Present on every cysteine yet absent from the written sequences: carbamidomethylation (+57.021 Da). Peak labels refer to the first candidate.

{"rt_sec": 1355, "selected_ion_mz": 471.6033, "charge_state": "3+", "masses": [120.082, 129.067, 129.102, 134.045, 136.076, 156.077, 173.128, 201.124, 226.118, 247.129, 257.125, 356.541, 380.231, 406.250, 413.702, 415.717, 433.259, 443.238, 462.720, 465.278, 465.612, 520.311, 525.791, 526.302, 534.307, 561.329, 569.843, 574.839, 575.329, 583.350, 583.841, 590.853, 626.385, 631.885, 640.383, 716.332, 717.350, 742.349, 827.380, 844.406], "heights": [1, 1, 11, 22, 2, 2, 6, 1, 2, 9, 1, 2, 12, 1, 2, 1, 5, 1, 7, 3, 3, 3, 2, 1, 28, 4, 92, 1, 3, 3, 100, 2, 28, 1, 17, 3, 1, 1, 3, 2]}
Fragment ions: 134.045 is y1, 247.129 is y2, 129.067 is b2, 406.250 is b7^2+, 534.307 is b10^2+, 583.841 is b11^2+, 640.383 is b12^2+, 569.843 is y10-NH3^2+, 525.791 is b10-NH3^2+, 574.839 is b11-H2O^2+, 575.329 is b11-NH3^2+, 257.125 is int. QAG
ID: GAERKIRQAGVID [probable, 90%]
Modified residues: none; Molecular formula: C59H105N21O19; Calculated monoisotopic mass: 1411.7896 Da; Mass error: -1.1 ppm; Share of listed intensity explained: 71%; Bond coverage: 5 of 12; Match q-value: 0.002; Protein: Cold shock domain-containing protein E1 (CSDE1, O75534); Protein positions: 786-798; Neutral mass: 1411.788 Da

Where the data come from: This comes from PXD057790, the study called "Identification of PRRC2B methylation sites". This sample is of Homo sapiens origin. The study asks whether arginines in the RG-rich regions of the human RNA-binding protein PRRC2B are methylated. HA-tagged PRRC2B was immunoprecipitated from transfected HEK 293T cells, digested with chymotrypsin and analysed by LC-MS/MS to map methylated arginines. Conditions of this sample: strain: HEK 293T; extract: chymotrypsin digest. Enzyme: chymotrypsin. The spectra come from Q Exactive, and fragmentation was by HCD.